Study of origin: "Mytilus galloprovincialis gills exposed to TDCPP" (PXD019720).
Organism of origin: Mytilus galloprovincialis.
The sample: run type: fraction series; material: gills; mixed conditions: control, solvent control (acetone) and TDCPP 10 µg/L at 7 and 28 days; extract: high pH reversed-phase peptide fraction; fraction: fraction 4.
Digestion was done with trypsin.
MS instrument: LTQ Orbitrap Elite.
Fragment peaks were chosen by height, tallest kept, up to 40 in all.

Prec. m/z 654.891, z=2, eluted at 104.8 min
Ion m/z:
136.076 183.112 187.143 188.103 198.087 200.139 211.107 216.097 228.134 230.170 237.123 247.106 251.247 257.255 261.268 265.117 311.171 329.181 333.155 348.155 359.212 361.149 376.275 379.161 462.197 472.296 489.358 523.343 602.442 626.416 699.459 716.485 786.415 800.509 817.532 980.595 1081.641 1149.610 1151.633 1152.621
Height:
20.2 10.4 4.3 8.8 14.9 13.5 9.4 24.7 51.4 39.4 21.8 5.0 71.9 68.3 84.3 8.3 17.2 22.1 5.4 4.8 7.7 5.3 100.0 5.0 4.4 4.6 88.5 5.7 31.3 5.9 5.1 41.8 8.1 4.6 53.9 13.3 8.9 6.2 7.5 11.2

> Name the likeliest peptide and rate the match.
- INTYTNLIK[+229.1629] (99%)

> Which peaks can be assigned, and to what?
376.275: y(1), 489.358: y(2), 602.442: y(3), 716.485: y(4), 817.532: y(5), 980.595: y(6), 1081.641: y(7), 228.134: b(2), 329.181: b(3), 699.459: y(4)-NH3, 800.509: y(5)-NH3, 211.107: b(2)-NH3, 311.171: b(3)-H2O, 200.139: a(2), 188.103: int NT-CO, 198.087: int NT-H2O, 216.097: int NT, 237.123: int TY-CO, 247.106: int TY-H2O, 265.117: int TY, 361.149: int NTY-H2O, 379.161: int NTY, 136.076: immonium Y, 230.170: whole tag